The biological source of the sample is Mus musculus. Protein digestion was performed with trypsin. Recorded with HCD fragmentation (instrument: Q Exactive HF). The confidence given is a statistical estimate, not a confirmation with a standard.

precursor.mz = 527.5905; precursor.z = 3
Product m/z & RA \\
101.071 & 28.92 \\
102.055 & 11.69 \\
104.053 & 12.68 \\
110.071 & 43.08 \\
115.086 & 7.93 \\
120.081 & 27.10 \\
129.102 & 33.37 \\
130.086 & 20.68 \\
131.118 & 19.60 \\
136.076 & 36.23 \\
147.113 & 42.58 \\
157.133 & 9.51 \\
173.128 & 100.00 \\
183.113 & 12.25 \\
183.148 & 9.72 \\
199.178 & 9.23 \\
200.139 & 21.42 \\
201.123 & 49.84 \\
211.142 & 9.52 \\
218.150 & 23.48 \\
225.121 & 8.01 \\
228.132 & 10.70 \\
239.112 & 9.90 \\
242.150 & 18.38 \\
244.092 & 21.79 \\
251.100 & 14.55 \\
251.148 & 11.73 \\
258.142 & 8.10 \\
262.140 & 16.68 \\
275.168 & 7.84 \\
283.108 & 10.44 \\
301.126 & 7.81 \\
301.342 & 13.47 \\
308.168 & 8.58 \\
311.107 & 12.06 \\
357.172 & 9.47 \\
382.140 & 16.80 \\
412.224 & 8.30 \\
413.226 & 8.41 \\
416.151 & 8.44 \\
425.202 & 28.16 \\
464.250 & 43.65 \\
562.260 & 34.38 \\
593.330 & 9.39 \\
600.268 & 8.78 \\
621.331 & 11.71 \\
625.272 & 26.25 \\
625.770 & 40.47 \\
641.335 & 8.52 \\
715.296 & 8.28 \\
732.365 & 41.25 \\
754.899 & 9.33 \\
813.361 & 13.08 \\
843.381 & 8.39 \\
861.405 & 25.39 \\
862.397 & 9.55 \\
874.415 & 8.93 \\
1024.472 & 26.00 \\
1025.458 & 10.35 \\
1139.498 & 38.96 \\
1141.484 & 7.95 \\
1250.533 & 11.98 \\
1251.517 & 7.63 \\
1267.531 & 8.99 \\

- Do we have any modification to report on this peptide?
  No.

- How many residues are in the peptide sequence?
  The peptide is 13 residues long.

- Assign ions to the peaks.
  147.11 y1, 262.14 y2, 425.20 y3, 562.26 y4, 732.37 y6, 861.41 y7, 1024.47 y8, 1139.50 y9, 201.12 b2, 129.10 y1-H2O, 130.09 y1-NH3, 1250.53 y10-NH3, 625.27 y10-H2O++, 625.77 y10-NH3++, 183.11 b2-H2O, 173.13 a2, 242.15 LQ internal, 244.09 QD internal, 251.15 LH internal, 101.07 immonium Q, 102.06 immonium E, 110.07 immonium H, 136.08 immonium Y

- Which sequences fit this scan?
  ISLQDYEGLHYDK (99%)

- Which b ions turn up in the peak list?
  b2.

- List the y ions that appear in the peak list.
  y1, y2, y3, y4, y6, y7, y8 and y9.

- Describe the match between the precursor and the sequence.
  Since the calculated m/z is 527.5912, the error works out to -1.4 ppm.